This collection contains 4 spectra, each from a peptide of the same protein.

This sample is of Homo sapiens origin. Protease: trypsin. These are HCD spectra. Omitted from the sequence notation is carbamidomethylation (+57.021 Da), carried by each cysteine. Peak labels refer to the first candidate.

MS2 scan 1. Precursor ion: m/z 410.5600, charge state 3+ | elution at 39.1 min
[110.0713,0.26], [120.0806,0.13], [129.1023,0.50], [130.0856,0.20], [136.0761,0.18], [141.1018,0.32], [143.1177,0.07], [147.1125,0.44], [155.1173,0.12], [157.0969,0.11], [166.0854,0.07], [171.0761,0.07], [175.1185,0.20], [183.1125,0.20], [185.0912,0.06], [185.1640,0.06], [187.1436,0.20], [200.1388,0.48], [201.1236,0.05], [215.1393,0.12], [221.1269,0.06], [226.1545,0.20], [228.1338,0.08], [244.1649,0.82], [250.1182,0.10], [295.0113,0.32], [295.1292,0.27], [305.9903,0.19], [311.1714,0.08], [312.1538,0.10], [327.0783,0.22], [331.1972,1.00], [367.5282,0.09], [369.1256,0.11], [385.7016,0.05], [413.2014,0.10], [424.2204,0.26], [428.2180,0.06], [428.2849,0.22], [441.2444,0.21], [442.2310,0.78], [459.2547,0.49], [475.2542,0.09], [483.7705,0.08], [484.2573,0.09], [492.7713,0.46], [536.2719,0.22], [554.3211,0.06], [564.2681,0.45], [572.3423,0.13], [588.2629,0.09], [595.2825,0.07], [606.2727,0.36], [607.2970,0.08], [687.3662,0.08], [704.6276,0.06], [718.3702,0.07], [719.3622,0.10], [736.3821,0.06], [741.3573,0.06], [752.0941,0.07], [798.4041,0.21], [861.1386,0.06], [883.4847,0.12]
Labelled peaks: 147.1125 (y1), 244.1649 (y2), 331.1972 (y3), 459.2547 (y4), 572.3423 (y5), 687.3662 (y6), 228.1338 (b2), 129.1023 (y1-H2O), 130.0856 (y1-NH3), 226.1545 (y2-H2O), 157.0969 (y3-H2O++), 441.2444 (y4-H2O), 442.2310 (y4-NH3), 221.1269 (y4-H2O++), 385.7016 (y7-H2O++), 883.4847 (y8-H2O), 492.7713 (y9-H2O++), 311.1714 (b3-H2O), 312.1538 (b3-NH3), 200.1388 (a2), 185.0912 (int SP), 187.1436 (int LT-CO), 215.1393 (int LT)
First choice: NLTLTDLQSPK (90%)

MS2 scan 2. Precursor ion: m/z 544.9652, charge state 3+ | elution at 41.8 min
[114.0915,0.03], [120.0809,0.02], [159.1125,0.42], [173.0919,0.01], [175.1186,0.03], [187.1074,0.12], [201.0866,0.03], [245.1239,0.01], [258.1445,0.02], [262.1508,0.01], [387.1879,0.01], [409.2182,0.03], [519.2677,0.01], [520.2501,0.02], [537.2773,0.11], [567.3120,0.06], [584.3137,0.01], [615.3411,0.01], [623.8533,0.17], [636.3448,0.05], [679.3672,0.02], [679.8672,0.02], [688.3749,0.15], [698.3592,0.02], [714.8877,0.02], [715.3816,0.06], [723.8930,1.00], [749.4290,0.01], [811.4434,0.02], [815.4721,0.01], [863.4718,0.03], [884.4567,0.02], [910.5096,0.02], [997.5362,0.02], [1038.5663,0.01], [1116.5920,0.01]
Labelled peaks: 175.1186 (y1), 262.1508 (y2), 409.2182 (y3), 537.2773 (y4), 636.3448 (y5), 749.4290 (y6), 863.4718 (y7), 567.3120 (y9++), 623.8533 (y10++), 688.3749 (y11++), 723.8930 (y12++), 187.1074 (b2), 258.1445 (b3), 387.1879 (b4), 884.4567 (b8), 997.5362 (b9), 245.1239 (y2-NH3), 519.2677 (y4-H2O), 520.2501 (y4-NH3), 1116.5920 (y9-NH3), 615.3411 (y10-NH3++), 679.3672 (y11-H2O++), 679.8672 (y11-NH3++), 714.8877 (y12-H2O++), 715.3816 (y12-NH3++), 159.1125 (a2), 173.0919 (int AE-CO), 201.0866 (int AE), 120.0809 (F immonium)
First choice: SVAEINRNLVQFSR (99%)

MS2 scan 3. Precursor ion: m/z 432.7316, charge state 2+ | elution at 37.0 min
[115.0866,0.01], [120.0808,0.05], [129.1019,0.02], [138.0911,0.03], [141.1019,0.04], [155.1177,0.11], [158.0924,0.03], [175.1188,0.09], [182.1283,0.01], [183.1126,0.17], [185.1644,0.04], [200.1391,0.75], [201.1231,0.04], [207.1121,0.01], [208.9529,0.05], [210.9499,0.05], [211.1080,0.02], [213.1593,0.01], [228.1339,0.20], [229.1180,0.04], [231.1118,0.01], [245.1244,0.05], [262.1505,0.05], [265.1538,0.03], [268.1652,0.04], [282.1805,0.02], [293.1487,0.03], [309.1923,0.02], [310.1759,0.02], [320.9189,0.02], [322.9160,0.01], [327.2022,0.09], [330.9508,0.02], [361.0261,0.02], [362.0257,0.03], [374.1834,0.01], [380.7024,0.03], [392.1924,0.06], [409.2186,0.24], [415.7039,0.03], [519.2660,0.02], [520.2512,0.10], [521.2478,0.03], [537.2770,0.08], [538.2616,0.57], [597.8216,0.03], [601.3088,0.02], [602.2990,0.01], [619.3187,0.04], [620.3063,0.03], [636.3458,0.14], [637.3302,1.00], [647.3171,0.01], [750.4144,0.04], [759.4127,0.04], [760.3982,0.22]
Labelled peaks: 175.1188 (y1), 262.1505 (y2), 409.2186 (y3), 538.2616 (y4), 637.3302 (y5), 750.4144 (y6), 228.1339 (b2), 327.2022 (b3), 158.0924 (y1-NH3), 245.1244 (y2-NH3), 392.1924 (y3-NH3), 520.2512 (y4-H2O), 619.3187 (y5-H2O), 620.3063 (y5-NH3), 211.1080 (b2-NH3), 309.1923 (b3-H2O), 310.1759 (b3-NH3), 200.1391 (a2), 185.1644 (int LV-CO), 201.1231 (int VQ(deam)-CO), 213.1593 (int LV), 229.1180 (int VQ(deam)), 120.0808 (F immonium)
First choice: NLVQ(deam)FSR (99%)

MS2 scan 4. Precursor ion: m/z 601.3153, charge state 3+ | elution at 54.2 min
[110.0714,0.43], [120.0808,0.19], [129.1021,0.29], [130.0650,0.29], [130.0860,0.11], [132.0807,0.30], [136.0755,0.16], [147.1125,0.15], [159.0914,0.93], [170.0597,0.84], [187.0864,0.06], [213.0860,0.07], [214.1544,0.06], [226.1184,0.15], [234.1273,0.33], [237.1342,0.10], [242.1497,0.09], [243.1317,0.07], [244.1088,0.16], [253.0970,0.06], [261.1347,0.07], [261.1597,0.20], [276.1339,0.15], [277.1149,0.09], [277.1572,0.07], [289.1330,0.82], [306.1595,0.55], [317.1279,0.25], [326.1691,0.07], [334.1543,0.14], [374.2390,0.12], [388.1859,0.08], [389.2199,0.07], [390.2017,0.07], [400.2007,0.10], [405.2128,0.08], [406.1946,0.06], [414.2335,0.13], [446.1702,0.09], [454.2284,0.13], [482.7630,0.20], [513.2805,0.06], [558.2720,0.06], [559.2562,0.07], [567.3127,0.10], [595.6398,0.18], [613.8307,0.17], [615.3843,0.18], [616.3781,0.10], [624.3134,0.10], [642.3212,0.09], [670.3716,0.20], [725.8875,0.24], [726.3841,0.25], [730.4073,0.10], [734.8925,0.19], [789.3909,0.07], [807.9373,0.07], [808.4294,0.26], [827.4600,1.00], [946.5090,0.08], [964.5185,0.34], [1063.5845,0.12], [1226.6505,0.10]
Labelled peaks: 147.1125 (y1), 374.2390 (y3), 615.3843 (y5), 730.4073 (y6), 827.4600 (y7), 414.2335 (y7++), 964.5185 (y8), 482.7630 (y8++), 1063.5845 (y9), 1226.6505 (y10), 613.8307 (y10++), 670.3716 (y11++), 734.8925 (y12++), 808.4294 (y13++), 334.1543 (b2), 129.1021 (y1-H2O), 130.0860 (y1-NH3), 946.5090 (y8-H2O), 725.8875 (y12-H2O++), 726.3841 (y12-NH3++), 446.1702 (b3-NH3), 558.2720 (b4-H2O), 559.2562 (b4-NH3), 306.1595 (a2), 595.6398 (p-NH3+++), 213.0860 (int PD), 214.1544 (int LQ-CO), 237.1342 (int VH), 242.1497 (int LQ), 243.1317 (int Q(deam)L), 326.1691 (int PDL), 390.2017 (int FQ(deam)L), 406.1946 (int Q(deam)LY), 454.2284 (int PDLQ), 513.2805 (int LYVH), 567.3127 (int PDLQL), 110.0714 (H immonium), 120.0808 (F immonium), 136.0755 (Y immonium), 159.0914 (W immonium)
First choice: WFQ(deam)LYVHPDLQLNK (99%)

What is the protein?
2-Hydroxyacid oxidase 2 (HAO2, Q9NYQ3).

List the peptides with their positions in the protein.
WFQLYVHPDLQLNK (126-139), NLTLTDLQSPK (176-186), SVAEINRNLVQFSR (337-350), NLVQFSR (344-350).

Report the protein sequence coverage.
39 of 351 residues covered (11%).